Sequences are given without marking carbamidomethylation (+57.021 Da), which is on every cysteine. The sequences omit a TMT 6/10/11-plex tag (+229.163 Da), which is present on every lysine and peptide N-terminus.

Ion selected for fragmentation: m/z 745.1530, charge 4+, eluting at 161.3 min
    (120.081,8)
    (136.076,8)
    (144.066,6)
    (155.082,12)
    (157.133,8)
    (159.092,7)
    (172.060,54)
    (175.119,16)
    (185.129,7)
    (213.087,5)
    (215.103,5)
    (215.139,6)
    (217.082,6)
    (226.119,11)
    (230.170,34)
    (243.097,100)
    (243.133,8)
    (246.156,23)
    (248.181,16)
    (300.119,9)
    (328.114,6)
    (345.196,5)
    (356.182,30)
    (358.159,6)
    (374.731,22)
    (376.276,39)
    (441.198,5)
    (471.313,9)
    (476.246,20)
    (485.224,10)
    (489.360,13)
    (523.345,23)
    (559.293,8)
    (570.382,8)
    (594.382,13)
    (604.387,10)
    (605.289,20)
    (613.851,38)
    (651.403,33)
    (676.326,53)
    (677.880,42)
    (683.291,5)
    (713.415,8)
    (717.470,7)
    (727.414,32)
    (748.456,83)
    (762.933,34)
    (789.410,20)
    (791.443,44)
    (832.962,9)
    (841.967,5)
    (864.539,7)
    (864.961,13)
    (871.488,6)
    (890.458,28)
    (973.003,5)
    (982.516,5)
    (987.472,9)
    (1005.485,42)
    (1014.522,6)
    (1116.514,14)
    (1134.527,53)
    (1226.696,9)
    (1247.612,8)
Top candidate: DVDRIIGLDQVAGM[+15.9949]SETALPGAFK
Confidence: 90%
Next best: nothing close
Molecular formula: C125[13C]8H219N31[15N]2O41S; Error: -5.6 ppm; Explained intensity: 41%; Backbone bonds with an ion: 14 of 23; Protein match: Myosin-9 (MYH9, P35579); Neutral mass: 2976.583 Da; Stretches of unproven order: V2-D3, R4-D9, S15-E16, T17-L19
Interpreted peaks: 120.081 = Imm-F, 226.119 = PGA internal, 230.170 = cleaved tag, 345.196 = b1, 374.731 = y5(2+), 376.276 = y1, 523.345 = y2, 559.293 = b3, 594.382 = y3, 613.851 = b9(2+), 651.403 = y4, 677.880 = b10(2+), 727.414 = b11(2+), 748.456 = y5, 762.933 = b12(2+), 791.443 = b13(2+), 864.961 = b14(2+), 973.003 = b16(2+), 1014.522 = b17-H2O(2+), 1226.696 = b9

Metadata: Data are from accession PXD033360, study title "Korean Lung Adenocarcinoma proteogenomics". The sample analysed here came from Homo sapiens. Recorded for this sample: material: lung tissue; clinical group: never-smoker lung adenocarcinoma without EGFR or ALK alteration; extract: tryptic peptides, high-pH reversed-phase fraction, global proteome; fraction: 3. Protein digestion was performed with trypsin. Setup: Q Exactive, HCD.